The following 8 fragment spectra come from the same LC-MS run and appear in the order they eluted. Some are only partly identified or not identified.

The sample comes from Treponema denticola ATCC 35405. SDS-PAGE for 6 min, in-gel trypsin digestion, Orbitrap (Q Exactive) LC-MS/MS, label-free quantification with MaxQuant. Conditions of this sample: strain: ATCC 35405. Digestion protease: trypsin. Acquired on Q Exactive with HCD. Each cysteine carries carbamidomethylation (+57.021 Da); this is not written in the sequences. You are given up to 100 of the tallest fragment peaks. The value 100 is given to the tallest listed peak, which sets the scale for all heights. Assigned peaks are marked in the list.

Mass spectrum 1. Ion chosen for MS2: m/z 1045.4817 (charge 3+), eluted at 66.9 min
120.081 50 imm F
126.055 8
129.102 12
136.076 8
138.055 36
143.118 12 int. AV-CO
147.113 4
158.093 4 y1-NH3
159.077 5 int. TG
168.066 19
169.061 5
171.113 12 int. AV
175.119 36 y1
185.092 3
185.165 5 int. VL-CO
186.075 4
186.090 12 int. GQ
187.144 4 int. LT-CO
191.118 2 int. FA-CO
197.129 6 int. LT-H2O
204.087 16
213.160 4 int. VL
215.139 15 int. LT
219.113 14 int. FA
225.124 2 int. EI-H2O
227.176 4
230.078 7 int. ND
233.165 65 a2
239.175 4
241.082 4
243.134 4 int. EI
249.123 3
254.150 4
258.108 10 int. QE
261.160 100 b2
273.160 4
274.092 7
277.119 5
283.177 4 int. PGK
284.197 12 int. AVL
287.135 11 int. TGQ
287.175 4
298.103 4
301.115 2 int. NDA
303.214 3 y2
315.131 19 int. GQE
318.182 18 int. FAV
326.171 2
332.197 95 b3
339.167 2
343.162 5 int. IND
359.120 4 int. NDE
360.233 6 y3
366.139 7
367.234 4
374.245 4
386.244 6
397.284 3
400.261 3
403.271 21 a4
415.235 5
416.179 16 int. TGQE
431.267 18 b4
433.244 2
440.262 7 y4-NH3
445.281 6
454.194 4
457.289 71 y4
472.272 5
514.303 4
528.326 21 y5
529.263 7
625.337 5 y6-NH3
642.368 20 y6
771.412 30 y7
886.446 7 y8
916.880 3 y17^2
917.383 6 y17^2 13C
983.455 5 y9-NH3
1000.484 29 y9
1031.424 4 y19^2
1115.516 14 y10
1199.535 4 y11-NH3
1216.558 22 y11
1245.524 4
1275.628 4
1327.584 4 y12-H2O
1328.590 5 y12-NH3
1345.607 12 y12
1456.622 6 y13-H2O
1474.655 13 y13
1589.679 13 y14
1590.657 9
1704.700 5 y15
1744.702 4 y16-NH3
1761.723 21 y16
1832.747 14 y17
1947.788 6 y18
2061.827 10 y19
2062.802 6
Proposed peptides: {"LFAVLTGQEINDAGDDEETDNDENAPGKR with an M+1 precursor": 0.98}
Modifications: none
Measured neutral mass: 3133.423 Da (M+1 peak)

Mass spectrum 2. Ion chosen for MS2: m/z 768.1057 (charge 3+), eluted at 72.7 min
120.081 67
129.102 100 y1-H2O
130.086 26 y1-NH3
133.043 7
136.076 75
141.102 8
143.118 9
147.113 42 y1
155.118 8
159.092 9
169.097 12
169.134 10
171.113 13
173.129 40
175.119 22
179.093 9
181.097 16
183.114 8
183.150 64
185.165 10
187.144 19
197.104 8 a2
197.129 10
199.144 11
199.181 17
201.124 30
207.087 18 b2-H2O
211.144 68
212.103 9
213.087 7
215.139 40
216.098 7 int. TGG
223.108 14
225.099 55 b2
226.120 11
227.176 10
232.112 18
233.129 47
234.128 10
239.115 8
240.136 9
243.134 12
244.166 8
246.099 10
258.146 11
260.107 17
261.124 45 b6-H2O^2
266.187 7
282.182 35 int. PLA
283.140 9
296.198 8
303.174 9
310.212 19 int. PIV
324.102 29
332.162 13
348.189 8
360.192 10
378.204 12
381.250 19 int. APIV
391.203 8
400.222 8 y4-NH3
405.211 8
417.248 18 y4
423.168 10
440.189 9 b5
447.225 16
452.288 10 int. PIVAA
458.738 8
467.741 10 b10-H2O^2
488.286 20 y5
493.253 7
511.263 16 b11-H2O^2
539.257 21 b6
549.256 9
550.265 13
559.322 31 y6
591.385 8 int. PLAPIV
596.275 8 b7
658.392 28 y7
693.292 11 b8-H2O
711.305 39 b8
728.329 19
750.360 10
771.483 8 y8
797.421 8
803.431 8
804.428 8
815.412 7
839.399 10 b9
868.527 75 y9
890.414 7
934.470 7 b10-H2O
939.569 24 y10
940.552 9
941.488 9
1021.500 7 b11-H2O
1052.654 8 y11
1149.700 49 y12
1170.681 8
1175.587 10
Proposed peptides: {"HSTGGVGDKLSLPLAPIVAANGVK with an M+1 precursor": 0.99}
Modifications: none
Measured neutral mass: 2301.295 Da (M+1 peak)

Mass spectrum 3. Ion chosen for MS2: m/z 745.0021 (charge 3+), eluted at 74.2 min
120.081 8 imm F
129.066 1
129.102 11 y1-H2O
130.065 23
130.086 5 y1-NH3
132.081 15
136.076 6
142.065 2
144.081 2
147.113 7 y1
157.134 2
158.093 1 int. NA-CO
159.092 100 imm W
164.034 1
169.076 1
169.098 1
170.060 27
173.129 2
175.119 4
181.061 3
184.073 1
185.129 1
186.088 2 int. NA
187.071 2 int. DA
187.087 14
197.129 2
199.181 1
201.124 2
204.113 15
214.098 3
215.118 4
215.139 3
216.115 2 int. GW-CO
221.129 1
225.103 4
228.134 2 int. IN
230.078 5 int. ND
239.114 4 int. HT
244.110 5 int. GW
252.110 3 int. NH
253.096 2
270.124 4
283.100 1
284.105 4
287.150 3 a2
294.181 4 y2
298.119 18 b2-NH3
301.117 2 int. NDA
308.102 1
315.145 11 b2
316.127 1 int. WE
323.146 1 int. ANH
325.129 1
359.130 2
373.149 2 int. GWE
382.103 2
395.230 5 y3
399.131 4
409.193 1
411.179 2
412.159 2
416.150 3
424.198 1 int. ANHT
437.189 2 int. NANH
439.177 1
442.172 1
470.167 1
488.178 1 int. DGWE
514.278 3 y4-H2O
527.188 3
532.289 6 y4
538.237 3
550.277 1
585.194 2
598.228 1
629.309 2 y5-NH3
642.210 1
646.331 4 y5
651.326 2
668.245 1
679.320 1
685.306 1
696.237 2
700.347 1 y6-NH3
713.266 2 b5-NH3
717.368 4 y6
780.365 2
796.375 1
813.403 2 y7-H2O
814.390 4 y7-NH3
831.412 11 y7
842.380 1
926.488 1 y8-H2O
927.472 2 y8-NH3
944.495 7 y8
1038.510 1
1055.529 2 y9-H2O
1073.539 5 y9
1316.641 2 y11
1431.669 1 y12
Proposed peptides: {"WQWNDADGWEINANHTFK with an M+1 precursor": 0.98}
Modifications: none
Measured neutral mass: 2231.984 Da (M+1 peak)

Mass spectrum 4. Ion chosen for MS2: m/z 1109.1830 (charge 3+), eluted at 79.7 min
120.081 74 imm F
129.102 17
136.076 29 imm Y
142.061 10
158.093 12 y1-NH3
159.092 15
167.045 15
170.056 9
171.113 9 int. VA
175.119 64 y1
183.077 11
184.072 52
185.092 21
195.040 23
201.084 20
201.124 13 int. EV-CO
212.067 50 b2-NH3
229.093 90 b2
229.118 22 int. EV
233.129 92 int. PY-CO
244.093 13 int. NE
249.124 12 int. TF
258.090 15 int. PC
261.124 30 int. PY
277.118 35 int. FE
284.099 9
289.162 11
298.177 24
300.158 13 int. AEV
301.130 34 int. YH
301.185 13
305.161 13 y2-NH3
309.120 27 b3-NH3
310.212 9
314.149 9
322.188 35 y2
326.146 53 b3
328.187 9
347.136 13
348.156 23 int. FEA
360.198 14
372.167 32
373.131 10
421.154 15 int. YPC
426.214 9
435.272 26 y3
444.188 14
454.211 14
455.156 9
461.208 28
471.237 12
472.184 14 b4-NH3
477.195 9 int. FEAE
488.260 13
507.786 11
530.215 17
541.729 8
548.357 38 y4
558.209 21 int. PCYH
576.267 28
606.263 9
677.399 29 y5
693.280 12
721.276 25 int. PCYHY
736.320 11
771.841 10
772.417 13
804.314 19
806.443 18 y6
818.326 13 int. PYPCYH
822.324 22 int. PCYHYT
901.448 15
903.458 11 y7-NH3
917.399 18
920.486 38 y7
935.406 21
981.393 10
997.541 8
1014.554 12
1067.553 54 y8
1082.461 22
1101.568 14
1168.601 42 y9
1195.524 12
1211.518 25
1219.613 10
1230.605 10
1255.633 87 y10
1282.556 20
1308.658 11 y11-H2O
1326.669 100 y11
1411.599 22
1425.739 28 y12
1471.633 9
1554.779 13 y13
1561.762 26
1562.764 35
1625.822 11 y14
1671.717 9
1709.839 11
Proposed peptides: {"NNPYPCYHYTIFEAEVASTFNEELLFR with an M+1 precursor": 0.99}
Modifications: only the fixed ones
Measured neutral mass: 3324.527 Da (M+1 peak)

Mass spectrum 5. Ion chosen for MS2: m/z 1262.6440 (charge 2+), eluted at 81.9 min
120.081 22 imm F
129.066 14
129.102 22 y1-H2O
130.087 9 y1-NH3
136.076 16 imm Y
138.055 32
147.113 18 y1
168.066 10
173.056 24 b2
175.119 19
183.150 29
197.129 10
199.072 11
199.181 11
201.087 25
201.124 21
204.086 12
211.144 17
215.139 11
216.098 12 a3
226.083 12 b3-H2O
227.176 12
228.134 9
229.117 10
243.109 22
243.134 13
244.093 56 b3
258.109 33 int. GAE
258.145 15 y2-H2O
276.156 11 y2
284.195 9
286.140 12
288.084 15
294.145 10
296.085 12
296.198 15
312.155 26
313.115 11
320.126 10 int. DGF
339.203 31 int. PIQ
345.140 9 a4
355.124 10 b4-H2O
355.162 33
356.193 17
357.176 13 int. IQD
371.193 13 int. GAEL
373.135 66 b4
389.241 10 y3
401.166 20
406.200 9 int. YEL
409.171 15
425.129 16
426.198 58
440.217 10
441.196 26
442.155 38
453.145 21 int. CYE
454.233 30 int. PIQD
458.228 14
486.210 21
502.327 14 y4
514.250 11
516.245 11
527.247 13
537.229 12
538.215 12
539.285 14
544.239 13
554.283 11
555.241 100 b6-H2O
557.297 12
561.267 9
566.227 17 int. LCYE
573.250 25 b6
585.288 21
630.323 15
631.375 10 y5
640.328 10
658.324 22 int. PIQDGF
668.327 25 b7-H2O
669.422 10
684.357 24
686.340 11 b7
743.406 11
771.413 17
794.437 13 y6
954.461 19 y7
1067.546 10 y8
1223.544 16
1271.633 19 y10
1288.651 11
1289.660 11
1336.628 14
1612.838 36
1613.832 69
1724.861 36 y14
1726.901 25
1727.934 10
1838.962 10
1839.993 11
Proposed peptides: {"DGAELSIIPIQDGFLCYELIEK with an M+1 precursor": 0.99}
Modifications: only the fixed ones
Measured neutral mass: 2523.273 Da (M+1 peak)

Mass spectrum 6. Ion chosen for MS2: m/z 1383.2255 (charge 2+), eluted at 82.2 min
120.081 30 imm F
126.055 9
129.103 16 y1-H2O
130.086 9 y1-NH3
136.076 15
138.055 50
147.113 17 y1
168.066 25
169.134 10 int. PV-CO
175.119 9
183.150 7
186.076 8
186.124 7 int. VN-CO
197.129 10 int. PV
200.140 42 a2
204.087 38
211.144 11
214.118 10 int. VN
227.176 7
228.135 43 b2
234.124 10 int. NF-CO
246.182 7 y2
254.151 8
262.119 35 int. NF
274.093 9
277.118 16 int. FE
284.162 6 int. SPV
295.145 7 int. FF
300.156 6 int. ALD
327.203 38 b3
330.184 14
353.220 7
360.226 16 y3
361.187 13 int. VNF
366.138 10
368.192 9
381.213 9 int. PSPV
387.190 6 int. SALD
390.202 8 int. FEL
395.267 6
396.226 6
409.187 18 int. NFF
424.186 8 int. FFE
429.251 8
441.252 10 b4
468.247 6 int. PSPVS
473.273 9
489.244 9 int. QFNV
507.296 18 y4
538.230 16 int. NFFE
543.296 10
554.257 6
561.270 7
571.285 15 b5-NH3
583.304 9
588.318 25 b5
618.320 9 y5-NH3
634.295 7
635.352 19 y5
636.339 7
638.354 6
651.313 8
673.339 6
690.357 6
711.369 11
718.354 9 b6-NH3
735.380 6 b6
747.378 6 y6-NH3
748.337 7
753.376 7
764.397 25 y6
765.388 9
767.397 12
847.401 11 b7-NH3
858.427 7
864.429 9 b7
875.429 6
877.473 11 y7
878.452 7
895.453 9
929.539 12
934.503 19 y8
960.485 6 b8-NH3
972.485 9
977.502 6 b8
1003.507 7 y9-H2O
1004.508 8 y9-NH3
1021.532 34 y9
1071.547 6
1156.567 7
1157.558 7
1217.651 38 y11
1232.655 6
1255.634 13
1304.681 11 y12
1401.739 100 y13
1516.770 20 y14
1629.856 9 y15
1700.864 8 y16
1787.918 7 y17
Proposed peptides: {"NLVNFFELSALDPSPVSGLEQFNVK with an M+1 precursor": 0.90}
Modifications: none
Measured neutral mass: 2764.436 Da (M+1 peak)

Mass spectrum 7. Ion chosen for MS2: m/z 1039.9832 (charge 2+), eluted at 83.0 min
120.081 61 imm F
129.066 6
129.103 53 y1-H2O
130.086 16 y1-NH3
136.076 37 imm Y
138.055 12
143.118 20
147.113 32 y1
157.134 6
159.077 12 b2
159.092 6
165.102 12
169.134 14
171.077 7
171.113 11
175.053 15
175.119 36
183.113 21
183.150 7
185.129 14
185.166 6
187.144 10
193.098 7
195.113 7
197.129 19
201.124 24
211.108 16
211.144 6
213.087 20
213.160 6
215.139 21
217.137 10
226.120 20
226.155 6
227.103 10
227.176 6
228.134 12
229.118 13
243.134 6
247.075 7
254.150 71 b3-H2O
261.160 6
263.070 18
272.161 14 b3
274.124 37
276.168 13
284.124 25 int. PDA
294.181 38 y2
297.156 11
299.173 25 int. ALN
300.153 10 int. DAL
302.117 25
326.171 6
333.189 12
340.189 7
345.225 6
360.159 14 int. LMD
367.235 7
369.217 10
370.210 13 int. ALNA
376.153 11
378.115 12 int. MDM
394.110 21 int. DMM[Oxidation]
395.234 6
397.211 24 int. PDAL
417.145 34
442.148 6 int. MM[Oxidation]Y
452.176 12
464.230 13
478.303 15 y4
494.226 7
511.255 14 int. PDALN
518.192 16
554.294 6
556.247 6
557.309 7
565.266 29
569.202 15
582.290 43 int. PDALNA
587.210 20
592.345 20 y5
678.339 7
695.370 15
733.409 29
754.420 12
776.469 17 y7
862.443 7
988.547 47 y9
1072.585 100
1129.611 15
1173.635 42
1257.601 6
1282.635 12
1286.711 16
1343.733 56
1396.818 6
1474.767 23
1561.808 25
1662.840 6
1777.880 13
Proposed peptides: {"GTLMDMM[Oxidation]YMPDALNAIFK with an M+1 precursor": 0.70, "GTLMDM[Oxidation]MYMPDALNAIFK with an M+1 precursor": 0.20, "GTLMDMMYM[Oxidation]PDALNAIFK with an M+1 precursor": 0.05}
Measured neutral mass: 2077.952 Da (M+1 peak)

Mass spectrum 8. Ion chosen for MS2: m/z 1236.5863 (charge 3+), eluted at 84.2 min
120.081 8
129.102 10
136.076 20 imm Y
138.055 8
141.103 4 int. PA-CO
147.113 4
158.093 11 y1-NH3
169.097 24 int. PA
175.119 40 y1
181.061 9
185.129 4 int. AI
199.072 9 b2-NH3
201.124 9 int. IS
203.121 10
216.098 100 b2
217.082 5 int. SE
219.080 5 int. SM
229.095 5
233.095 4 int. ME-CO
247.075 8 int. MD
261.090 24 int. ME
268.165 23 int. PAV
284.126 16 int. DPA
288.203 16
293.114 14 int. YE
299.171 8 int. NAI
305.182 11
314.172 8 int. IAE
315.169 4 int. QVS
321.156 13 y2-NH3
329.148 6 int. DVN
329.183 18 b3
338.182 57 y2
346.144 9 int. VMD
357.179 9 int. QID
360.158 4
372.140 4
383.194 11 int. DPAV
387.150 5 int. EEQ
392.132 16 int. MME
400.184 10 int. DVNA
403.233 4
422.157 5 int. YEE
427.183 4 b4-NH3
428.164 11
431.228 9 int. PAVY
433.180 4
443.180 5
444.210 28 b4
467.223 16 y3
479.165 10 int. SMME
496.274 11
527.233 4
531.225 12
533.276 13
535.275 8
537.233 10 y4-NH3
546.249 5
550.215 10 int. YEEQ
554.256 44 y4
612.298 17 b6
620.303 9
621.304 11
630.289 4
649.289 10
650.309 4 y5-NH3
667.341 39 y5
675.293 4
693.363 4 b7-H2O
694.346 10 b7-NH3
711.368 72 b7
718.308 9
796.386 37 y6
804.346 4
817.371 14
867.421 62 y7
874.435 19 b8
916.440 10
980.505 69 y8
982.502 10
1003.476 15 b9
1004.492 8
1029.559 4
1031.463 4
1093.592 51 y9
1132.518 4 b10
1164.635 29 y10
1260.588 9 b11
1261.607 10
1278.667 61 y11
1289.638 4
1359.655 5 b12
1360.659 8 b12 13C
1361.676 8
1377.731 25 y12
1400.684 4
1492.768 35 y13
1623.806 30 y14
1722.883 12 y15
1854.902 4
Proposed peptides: {"SQIDPAVYEEQVSMMEM[Oxidation]VMDVNAIIAEISEYR with an M+1 precursor": 0.35, "SQIDPAVYEEQVSM[Oxidation]MEMVMDVNAIIAEISEYR with an M+1 precursor": 0.30, "SQIDPAVYEEQVSMM[Oxidation]EMVMDVNAIIAEISEYR with an M+1 precursor": 0.25}
Measured neutral mass: 3706.737 Da (M+1 peak)